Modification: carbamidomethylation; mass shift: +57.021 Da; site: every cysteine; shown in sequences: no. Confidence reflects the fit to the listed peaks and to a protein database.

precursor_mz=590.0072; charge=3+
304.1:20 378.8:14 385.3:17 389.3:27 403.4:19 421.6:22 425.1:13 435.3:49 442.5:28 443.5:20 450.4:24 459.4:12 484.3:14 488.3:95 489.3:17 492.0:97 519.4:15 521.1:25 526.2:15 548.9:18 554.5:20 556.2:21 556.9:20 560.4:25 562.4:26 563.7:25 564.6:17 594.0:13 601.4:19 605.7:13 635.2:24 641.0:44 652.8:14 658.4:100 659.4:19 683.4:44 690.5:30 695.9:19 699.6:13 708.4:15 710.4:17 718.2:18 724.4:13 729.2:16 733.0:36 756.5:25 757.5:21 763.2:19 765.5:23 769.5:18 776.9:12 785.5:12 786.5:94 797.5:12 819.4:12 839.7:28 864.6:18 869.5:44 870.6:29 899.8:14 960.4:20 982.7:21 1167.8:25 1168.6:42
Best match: FK[+27.9949]VPQQILQGLVDVR 50%; alternatively [+27.9949]-FKVPQQILQGLVDVR 25%
Positional isomers that this scan does not fully resolve.
Assigned peaks, assuming the first: 378.8 [b6^2], 389.3 [y3], 403.4 [b3], 435.3 [b7^2], 450.4 [y8^2], 488.3 [y4], 489.3 [y4 M+1], 492.0 [b8^2], 556.2 [b9^2], 601.4 [y5], 635.2 [y11^2], 641.0 [b11^2], 658.4 [y6], 659.4 [y6 M+1], 683.4 [y12^2], 690.5 [b12^2], 733.0 [y13^2], 756.5 [b6], 769.5 [y7-NH3], 786.5 [y7], 797.5 [b14^2], 869.5 [b7], 870.6 [b7 M+1], 982.7 [b8], 1167.8 [b10]

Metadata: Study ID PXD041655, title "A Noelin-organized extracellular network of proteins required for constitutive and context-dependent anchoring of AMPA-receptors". The study's record names Mus musculus and Rattus norvegicus. The sample: method: Orbitrap Elite, nanoLC-MS/MS, CID top-10, positive; genotype: wild type; treatment: affinity purification with anti-GluA1-4 antibody mix. The digest was prepared with trypsin. Fragmentation method: CID. MS2 resolution: low (0.5 m/z tolerance).